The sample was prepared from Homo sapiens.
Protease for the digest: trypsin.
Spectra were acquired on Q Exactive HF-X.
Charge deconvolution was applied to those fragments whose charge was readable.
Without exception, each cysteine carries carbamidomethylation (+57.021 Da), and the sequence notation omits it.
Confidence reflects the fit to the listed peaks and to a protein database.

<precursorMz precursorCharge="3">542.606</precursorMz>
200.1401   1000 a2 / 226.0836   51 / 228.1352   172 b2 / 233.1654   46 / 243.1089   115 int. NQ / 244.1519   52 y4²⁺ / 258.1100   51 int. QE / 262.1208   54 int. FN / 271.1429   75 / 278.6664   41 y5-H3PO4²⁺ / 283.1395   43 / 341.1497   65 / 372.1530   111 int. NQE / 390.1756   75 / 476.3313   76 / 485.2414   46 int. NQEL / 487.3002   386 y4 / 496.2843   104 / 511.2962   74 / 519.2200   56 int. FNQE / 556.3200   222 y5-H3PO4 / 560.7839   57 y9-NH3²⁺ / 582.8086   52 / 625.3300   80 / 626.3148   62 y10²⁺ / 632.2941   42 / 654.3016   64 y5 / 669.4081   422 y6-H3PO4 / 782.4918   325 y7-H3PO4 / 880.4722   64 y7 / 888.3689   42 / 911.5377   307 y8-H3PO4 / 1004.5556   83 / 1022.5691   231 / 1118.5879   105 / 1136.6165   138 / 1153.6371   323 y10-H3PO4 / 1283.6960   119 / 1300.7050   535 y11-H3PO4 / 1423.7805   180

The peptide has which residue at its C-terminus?
Arginine, symbol R.

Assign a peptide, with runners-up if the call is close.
{"NLFNQELLS[Phospho]PSKR": 0.99}

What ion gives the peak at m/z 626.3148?
m/z 626.3148 = y10²⁺; the last 10 residues (NQELLSPSKR), charge 2+.